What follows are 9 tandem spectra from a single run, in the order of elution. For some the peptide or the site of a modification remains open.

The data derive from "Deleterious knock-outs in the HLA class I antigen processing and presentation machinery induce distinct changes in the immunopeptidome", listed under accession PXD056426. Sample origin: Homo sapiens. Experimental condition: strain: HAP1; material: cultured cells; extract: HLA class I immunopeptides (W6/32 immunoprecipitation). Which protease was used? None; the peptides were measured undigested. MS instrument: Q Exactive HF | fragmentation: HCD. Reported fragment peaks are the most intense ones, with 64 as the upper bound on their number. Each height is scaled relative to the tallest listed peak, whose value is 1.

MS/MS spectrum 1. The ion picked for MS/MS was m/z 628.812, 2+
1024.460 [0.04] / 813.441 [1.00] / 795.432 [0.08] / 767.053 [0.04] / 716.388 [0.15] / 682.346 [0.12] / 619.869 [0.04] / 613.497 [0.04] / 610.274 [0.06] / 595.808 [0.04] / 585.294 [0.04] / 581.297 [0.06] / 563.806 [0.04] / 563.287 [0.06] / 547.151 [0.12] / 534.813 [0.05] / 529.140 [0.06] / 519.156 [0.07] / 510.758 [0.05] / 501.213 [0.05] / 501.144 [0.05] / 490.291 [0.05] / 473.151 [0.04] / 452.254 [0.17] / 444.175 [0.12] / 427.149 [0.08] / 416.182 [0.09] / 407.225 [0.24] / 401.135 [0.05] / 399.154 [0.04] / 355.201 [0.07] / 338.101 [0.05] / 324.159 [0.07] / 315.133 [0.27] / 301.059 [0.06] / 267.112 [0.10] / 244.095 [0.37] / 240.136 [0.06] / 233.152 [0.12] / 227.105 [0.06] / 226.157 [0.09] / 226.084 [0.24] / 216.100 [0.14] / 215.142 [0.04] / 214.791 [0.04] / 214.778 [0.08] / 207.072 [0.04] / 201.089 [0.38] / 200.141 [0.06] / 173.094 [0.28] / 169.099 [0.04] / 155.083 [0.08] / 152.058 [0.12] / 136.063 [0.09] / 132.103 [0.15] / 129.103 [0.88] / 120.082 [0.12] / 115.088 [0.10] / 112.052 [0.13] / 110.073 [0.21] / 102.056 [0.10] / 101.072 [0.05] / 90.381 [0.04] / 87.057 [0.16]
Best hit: AENEPPEKETL (confident, 99%)
Modifications: none
Intensity explained: 48%
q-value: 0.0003
Ion assignments: 813.441 [y7] | 201.089 [b2] | 173.094 [a2] | 315.133 [b3] | 407.225 [y7²⁺] | 452.254 [internal PPEK] | 87.057 [immonium N] | 716.388 [y6] | 132.103 [y1] | 233.152 [y2] | 682.346 [internal PPEKET] | 444.175 [b4] | 102.056 [immonium E] | 416.182 [a4] | 795.432 [y7-H2O] | 427.149 [b4-NH3] | 355.201 [internal PEK] | 324.159 [internal EPP] | 581.297 [internal PPEKE] | 490.291 [y4] | 1024.460 [b9] | 215.142 [y2-H2O] | 585.294 [internal PEKET]

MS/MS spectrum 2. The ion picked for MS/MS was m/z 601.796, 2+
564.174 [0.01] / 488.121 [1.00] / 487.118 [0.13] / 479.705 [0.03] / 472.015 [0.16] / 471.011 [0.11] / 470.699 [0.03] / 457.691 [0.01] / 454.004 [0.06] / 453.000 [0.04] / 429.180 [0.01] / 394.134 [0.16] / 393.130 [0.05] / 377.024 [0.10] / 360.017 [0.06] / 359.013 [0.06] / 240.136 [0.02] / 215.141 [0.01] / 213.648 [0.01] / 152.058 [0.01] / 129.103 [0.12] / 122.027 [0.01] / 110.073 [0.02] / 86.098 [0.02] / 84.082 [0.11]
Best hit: KEADEM[+15.9949]HTLL (possible, 60%)
Ion assignments: 84.082 [immonium K-NH3] | 470.699 [b8-H2O²⁺] | 479.705 [b8²⁺] | 110.073 [immonium H] | 86.098 [immonium L/I] | 240.136 [b2-H2O] | 429.180 [b7²⁺]

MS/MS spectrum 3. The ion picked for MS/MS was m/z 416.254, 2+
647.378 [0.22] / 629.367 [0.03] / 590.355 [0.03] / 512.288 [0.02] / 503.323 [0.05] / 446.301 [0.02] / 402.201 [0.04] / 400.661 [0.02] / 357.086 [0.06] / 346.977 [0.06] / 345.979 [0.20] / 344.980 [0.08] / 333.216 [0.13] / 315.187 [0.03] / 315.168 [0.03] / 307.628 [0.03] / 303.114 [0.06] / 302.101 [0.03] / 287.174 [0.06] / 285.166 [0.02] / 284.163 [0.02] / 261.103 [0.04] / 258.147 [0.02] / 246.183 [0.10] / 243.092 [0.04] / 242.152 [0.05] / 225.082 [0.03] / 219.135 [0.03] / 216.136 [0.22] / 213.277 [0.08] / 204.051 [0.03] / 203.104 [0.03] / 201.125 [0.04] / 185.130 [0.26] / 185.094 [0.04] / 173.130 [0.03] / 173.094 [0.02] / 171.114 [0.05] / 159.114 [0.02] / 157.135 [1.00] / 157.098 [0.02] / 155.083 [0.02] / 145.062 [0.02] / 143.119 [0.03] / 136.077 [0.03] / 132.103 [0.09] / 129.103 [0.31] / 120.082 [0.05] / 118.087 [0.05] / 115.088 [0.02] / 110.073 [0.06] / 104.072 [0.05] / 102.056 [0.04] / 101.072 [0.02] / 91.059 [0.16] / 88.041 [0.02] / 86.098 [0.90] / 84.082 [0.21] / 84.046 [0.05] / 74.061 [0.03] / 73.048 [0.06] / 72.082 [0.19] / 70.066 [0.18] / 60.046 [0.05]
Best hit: ALGSGISKV (confident, 99%)
Modifications: none
Intensity explained: 62%
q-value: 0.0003
Ion assignments: 157.135 [a2] | 86.098 [immonium L/I] | 185.130 [b2] | 216.136 [internal SK] | 647.378 [y7] | 84.082 [immonium K-NH3] | 72.082 [immonium V] | 333.216 [y3] | 246.183 [y2] | 118.087 [y1] | 60.046 [immonium S] | 171.114 [internal LG] | 503.323 [y5] | 242.152 [b3] | 201.125 [internal IS] | 315.168 [internal LGSG] | 629.367 [y7-H2O] | 143.119 [internal LG-CO] | 590.355 [y6] | 315.187 [y7-H2O²⁺] | 173.130 [internal IS-CO] | 258.147 [internal LGS] | 145.062 [internal GS] | 446.301 [y4]

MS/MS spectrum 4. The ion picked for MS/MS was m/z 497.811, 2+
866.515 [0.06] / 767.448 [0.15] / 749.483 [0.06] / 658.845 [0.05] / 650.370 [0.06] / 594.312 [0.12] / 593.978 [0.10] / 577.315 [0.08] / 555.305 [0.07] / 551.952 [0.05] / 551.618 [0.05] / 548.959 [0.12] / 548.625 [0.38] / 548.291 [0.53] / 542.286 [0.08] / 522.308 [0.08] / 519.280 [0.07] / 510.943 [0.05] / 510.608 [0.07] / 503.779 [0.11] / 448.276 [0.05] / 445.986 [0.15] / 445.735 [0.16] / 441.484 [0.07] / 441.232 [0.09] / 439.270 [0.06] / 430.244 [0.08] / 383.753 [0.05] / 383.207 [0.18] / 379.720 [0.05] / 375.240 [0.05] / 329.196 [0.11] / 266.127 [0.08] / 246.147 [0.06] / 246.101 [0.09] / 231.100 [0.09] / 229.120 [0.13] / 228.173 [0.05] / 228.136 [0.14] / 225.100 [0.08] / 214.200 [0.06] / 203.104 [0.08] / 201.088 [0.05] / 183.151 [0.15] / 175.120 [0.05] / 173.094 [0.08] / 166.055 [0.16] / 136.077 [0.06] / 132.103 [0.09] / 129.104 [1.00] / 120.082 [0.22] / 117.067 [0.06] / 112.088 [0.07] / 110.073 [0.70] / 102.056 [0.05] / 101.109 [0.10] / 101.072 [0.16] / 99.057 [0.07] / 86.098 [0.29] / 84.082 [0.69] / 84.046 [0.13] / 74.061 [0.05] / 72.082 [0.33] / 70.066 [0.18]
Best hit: KVASLLHQV (confident, 99%)
Modifications: none
Intensity explained: 36%
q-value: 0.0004
Ion assignments: 110.073 [immonium H] | 84.082 [immonium K-NH3] | 72.082 [immonium V] | 86.098 [immonium L/I] | 383.207 [y3] | 101.072 [immonium Q] | 767.448 [y7] | 228.136 [y2-H2O] | 229.120 [y2-NH3] | 84.046 [immonium Q-NH3] | 101.109 [a1] | 246.147 [y2] | 439.270 [b8²⁺] | 866.515 [y8] | 375.240 [b7²⁺] | 228.173 [b2]

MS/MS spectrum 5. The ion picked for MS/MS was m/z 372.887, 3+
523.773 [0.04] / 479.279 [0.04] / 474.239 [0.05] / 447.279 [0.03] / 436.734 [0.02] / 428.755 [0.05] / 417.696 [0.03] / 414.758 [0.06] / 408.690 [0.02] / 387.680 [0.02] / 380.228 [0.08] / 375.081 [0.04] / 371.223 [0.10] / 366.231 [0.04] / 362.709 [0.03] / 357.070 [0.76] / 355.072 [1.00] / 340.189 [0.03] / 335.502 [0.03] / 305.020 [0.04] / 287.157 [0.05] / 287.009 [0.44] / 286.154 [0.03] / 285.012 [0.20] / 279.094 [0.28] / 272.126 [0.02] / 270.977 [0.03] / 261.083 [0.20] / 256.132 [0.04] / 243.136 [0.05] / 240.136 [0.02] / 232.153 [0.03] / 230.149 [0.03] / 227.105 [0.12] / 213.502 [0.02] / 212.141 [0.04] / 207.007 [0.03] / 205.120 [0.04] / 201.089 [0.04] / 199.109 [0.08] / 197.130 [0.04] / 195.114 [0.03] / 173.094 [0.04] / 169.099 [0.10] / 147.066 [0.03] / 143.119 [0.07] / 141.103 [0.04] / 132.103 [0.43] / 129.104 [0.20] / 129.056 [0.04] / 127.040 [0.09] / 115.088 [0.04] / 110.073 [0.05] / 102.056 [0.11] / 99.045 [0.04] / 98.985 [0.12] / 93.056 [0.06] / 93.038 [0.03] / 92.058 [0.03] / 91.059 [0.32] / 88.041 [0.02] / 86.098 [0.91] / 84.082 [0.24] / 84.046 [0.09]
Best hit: KLEKLM[+15.9949]PEI (possible, 60%) or KM[+15.9949]LEKLPEL (unlikely, 5%)
Another sequence also explains some of the peaks.
Ion assignments, taking the likeliest candidate: 86.098 [immonium L/I] | 132.103 [y1] | 84.082 [immonium K-NH3] | 102.056 [immonium E] | 371.223 [b3] | 84.046 [immonium E-H2O] | 380.228 [b6²⁺] | 243.136 [y2-H2O] | 428.755 [b7²⁺] | 340.189 [y3-H2O]

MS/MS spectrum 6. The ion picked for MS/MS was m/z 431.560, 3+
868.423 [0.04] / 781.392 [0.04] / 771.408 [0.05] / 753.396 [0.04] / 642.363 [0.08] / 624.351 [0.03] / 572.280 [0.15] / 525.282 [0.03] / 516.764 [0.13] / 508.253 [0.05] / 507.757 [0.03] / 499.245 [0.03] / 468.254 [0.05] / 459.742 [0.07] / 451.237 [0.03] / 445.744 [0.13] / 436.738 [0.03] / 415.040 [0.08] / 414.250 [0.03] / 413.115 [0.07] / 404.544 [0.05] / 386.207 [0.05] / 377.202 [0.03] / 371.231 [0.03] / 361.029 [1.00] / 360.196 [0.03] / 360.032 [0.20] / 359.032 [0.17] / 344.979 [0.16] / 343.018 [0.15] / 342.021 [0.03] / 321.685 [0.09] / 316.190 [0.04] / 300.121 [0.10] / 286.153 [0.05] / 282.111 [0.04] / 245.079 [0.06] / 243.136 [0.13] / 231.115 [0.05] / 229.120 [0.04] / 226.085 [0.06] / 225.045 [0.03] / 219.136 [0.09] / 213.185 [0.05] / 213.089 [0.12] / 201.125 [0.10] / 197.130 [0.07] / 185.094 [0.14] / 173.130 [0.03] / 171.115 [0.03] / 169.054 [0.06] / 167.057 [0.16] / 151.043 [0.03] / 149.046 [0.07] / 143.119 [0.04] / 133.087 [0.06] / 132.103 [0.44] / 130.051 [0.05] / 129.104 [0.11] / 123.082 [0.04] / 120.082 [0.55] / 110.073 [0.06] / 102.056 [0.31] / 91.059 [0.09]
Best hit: REKLDEFNEL (confident, 99%)
Modifications: none
Intensity explained: 36%
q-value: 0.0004
Ion assignments: 120.082 [immonium F] | 132.103 [y1] | 102.056 [immonium E] | 572.280 [b9-H2O²⁺] | 516.764 [b8²⁺] | 243.136 [y2-H2O] | 321.685 [b5²⁺] | 642.363 [b5] | 459.742 [b7²⁺] | 771.408 [b6] | 286.153 [b2] | 508.253 [b8-NH3²⁺] | 386.207 [b6²⁺] | 753.396 [b6-H2O] | 371.231 [internal EKL] | 624.351 [b5-H2O] | 377.202 [b6-H2O²⁺] | 414.250 [b3] | 507.757 [b8-H2O²⁺]

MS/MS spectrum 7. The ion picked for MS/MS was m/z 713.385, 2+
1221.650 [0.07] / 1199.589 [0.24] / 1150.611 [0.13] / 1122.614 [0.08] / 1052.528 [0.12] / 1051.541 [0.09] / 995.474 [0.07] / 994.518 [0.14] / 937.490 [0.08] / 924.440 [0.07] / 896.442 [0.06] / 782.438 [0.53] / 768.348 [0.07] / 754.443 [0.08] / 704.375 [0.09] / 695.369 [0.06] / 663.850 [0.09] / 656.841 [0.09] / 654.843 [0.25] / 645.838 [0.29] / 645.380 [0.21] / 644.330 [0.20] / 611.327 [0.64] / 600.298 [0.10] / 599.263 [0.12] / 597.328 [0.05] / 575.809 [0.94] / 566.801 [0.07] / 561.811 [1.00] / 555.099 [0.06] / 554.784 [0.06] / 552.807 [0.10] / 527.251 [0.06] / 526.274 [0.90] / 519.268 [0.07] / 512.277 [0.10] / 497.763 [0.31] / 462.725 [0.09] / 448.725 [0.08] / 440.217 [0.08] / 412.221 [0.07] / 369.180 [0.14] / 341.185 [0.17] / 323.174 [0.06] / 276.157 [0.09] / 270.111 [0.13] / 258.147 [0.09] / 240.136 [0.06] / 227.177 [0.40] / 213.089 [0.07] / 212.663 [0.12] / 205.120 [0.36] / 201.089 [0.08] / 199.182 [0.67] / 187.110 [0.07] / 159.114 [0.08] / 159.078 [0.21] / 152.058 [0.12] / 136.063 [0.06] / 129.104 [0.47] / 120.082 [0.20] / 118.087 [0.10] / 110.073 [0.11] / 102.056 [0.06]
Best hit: LLFDRHPDGVASV (confident, 99%)
Modifications: none
Intensity explained: 71%
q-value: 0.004
Ion assignments: 575.809 [b10²⁺] | 526.274 [b9²⁺] | 199.182 [a2] | 611.327 [b11²⁺] | 782.438 [b6] | 227.177 [b2] | 205.120 [y2] | 497.763 [b8²⁺] | 645.838 [b12-H2O²⁺] | 654.843 [b12²⁺] | 1199.589 [y11] | 159.078 [internal AS] | 645.380 [b5] | 644.330 [y7] | 120.082 [immonium F] | 994.518 [b8] | 369.180 [internal PDGV] | 270.111 [internal PDG] | 1150.611 [b10] | 1052.528 [y10] | 110.073 [immonium H] | 118.087 [y1] | 600.298 [y11²⁺] | 704.375 [prec-H2O²⁺] | 258.147 [y3-H2O] | 276.157 [y3] | 1051.541 [b9] | 656.841 [y12²⁺] | 754.443 [a6] | 1122.614 [a10] | 440.217 [internal PDGVA] | 937.490 [y9] | 213.089 [internal PD] | 1221.650 [b11] | 566.801 [b10-H2O²⁺] | 187.110 [y2-H2O] | 527.251 [internal PDGVAS]

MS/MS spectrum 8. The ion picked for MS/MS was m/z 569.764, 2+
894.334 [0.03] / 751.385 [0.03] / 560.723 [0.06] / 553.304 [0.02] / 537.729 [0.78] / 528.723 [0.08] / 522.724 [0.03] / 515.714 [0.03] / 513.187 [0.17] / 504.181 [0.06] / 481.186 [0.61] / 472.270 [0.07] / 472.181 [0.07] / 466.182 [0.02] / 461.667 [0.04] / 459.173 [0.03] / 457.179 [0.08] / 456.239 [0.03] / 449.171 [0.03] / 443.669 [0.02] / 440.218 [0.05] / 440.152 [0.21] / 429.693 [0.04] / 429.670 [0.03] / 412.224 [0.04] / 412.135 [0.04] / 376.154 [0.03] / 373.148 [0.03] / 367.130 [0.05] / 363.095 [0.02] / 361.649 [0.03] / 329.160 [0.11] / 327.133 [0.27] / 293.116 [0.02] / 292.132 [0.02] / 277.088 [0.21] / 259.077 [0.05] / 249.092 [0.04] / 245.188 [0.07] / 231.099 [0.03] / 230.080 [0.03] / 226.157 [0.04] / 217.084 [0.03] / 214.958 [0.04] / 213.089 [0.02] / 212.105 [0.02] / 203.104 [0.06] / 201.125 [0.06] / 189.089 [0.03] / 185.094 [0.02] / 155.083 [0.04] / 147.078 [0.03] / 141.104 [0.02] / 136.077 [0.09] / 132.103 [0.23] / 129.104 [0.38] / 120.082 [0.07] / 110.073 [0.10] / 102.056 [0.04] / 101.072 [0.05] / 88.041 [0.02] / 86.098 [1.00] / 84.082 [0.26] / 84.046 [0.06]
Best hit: M[+15.9949]EYQPGGDLL (probable, 90%)
Modifications: oxidation on M1
Intensity explained: 40%
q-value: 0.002
Ion assignments: 86.098 [immonium L/I] | 327.133 [internal PGGD] | 132.103 [y1] | 277.088 [b2] | 440.152 [b3] | 136.077 [immonium Y] | 245.188 [y2] | 84.046 [immonium E-H2O] | 259.077 [b2-H2O] | 101.072 [immonium Q] | 440.218 [internal PGGDL] | 102.056 [immonium E] | 249.092 [a2] | 376.154 [b3-CH4SO] | 894.334 [b8] | 230.080 [internal GGD] | 553.304 [y6-H2O] | 213.089 [b2-CH4SO] | 88.041 [immonium D] | 212.105 [internal PGG]

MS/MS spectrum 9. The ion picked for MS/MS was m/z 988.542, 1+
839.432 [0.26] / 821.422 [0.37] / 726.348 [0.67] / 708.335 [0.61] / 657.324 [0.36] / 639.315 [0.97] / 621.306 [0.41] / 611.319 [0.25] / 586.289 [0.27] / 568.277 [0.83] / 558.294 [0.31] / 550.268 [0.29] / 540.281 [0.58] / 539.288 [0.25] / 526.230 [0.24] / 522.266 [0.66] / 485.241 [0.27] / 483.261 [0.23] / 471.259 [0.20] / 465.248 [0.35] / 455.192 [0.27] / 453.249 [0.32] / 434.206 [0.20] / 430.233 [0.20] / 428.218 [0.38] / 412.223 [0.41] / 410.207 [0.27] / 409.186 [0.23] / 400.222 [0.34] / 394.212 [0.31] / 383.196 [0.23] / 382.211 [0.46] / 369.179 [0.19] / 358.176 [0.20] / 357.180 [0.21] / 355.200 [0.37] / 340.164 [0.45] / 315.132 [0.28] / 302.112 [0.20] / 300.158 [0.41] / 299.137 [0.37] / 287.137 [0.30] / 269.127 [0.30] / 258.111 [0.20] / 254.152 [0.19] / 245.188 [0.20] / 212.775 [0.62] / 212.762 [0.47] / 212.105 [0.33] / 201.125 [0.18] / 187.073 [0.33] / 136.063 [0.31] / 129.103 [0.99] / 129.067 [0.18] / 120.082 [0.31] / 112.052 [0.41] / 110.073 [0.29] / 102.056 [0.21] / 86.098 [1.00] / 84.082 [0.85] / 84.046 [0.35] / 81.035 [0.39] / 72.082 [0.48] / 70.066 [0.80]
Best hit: GELGAGTASIL (confident, 99%)
Modifications: none
Intensity explained: 33%
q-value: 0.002
Ion assignments: 86.098 [immonium L/I] | 639.315 [b8-H2O] | 568.277 [b7-H2O] | 726.348 [b9-H2O] | 300.158 [b3] | 428.218 [b5] | 657.324 [b8] | 84.046 [immonium E-H2O] | 400.222 [a5] | 187.073 [b2] | 558.294 [a7] | 287.137 [internal GAGT] | 410.207 [b5-H2O] | 586.289 [b7] | 485.241 [b6] | 839.432 [b10-H2O] | 102.056 [immonium E] | 357.180 [b4] | 245.188 [y2]